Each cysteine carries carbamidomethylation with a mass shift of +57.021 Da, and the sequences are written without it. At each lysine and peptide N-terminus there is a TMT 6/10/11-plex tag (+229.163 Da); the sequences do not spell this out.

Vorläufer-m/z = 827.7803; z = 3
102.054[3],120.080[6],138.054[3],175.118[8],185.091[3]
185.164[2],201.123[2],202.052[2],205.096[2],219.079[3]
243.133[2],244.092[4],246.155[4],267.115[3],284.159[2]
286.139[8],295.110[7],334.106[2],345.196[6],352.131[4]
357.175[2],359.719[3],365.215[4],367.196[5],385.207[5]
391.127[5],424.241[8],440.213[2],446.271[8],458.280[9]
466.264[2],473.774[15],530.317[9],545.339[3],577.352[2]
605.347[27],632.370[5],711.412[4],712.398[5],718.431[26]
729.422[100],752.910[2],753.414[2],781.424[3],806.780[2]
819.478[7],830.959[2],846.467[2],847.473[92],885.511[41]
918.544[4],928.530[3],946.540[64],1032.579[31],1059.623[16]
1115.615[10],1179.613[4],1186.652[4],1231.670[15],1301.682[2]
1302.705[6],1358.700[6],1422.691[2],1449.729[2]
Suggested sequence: DLFLEVLGDAM[+15.9949]FGVPSVTVAR (0.99)
Elemental formula: C110[13C]4H182N25[15N]O33S
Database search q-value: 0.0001
Measured neutral mass: 2480.319 Da
Fragment ions: 102.05 imm(E), 120.08 imm(F), 175.12 y1+, 185.09 int PS, 201.12 int VT, 205.10 int FG, 219.08 int AM[+15.9949], 243.13 int LE, 244.09 int GDA, 246.16 y2+, 267.12 int M[+15.9949]F-CO, 284.16 int VPS, 286.14 int LGD, 295.11 int M[+15.9949]F, 334.11 int DAM[+15.9949], 345.20 b1+, 352.13 int M[+15.9949]FG, 357.18 int LGDA, 365.22 y7++, 385.21 int VLGD, 391.13 int GDAM[+15.9949], 446.27 y4+, 458.28 b2+, 545.34 y5+, 577.35 a3+, 605.35 b3+, 632.37 y6+, 711.41 y7-H2O+, 712.40 y7-NH3+, 718.43 b4+, 729.42 y7+, 819.48 a5+, 847.47 b5+, 885.51 y9+, 918.54 a6+, 928.53 b6-H2O+, 946.54 b6+, 1032.58 y10+, 1059.62 b7+, 1115.62 y11-CH4SO+, 1179.61 y11+, 1186.65 y12-CH4SO+, 1231.67 b9+, 1301.68 y13-CH4SO+, 1302.71 b10+, 1358.70 y14-CH4SO+, 1422.69 y14+

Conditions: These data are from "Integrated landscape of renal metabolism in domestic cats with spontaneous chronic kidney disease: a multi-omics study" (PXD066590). Sample species: Felis catus. Sample details: material: kidney cortex. The digestion used trypsin. Instrument: Orbitrap Fusion Lumos.